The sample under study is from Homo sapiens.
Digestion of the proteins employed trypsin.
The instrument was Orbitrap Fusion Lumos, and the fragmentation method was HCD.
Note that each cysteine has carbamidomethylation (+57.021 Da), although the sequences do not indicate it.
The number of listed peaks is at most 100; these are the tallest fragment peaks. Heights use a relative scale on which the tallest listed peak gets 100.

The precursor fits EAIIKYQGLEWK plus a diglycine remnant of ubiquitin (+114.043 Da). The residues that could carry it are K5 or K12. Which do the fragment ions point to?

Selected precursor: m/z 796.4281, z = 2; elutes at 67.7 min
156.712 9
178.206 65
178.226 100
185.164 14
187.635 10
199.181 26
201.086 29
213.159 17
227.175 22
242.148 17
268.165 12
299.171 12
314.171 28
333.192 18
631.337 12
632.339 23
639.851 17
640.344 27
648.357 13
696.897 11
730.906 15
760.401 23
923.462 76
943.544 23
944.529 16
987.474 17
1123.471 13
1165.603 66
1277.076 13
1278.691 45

ion(s): y_5 at 632.339, y_6 at 760.401 and y_7 at 923.462 | fits: K5 | does not fit: K12. Site: K5. Peptide: EAIIK(gg)YQGLEWK.

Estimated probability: 99%
Peak annotations: y_7 at 923.462; y_8 at 1165.603; y_9 at 1278.691; b_2 at 201.086; b_3 at 314.171; int. II-CO at 199.181; y_6 at 760.401; y_5 at 632.339; int. II at 227.175; y_2 at 333.192; y_9++ at 639.851; y_9-NH3++ at 631.337; int. QGL at 299.171